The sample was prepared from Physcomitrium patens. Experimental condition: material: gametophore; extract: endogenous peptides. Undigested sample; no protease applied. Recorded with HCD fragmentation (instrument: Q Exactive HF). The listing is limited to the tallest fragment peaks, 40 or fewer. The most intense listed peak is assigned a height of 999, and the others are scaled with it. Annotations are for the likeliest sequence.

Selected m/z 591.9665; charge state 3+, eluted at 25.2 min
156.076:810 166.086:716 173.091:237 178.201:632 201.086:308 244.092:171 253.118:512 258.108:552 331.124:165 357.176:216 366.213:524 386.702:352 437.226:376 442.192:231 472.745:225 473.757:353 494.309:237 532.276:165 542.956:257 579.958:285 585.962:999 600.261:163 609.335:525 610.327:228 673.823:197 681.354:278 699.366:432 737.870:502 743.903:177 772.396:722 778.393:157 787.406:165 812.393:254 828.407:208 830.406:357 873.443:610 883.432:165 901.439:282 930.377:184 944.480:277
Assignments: {"156.076": "y1 +H", "366.213": "y3 +PI", "494.309": "y4 +K", "609.335": "y5 +D", "772.396": "y6 +Y", "386.702": "y6^2", "873.443": "y7 +T", "437.226": "y7^2", "944.480": "y8 +A", "472.745": "y8^2", "673.823": "y12^2", "737.870": "y13^2 +K", "787.406": "y14^2 +V", "201.086": "b2 +EA", "699.366": "b7", "830.406": "b8 +M", "901.439": "b9 +A", "778.393": "y14-18^2", "681.354": "b7-18", "812.393": "b8-18", "883.432": "b9-18", "173.091": "a2", "585.962": "prec-18^3"}
Candidate peptides:
  EAVKEAAMATYDKPIH (confidence 99%)
Modified residues: none; Matched intensity: 63%; Cleavages seen: 11 of 15; Protein: Dihydrolipoyl dehydrogenase (LOC112294508, A9SNH9); Location: 487-502; Order taken from the database: E1-A2, E5-A7, P14-I15